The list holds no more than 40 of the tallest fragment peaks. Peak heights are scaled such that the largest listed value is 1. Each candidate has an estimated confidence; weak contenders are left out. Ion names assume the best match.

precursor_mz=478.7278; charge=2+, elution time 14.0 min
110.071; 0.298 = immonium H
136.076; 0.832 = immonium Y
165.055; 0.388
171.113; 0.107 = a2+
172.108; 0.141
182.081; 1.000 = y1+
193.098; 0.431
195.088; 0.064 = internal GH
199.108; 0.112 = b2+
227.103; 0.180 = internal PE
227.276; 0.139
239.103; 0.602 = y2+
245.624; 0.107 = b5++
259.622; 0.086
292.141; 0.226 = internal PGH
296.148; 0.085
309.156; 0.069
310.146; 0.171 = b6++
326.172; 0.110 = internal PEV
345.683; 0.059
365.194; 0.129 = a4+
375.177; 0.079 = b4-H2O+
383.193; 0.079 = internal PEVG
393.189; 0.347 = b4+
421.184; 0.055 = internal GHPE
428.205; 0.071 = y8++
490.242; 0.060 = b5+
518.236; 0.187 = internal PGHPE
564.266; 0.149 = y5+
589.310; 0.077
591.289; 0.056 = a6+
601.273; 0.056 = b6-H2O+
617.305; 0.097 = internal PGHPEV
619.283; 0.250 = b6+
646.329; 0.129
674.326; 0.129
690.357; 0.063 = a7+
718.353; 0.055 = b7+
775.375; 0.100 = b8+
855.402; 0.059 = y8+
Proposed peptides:
1) TPGHPEVGY [0.99]
Calculated mass: 955.4399 Da
Mass error: +1.2 ppm
Explained intensity: 77%
Bond coverage: 7 of 8
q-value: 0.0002
Observed mass: 955.441 Da
Order taken from the database: G3-H4

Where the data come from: enzyme=trypsin. Fragmentation was done with HCD.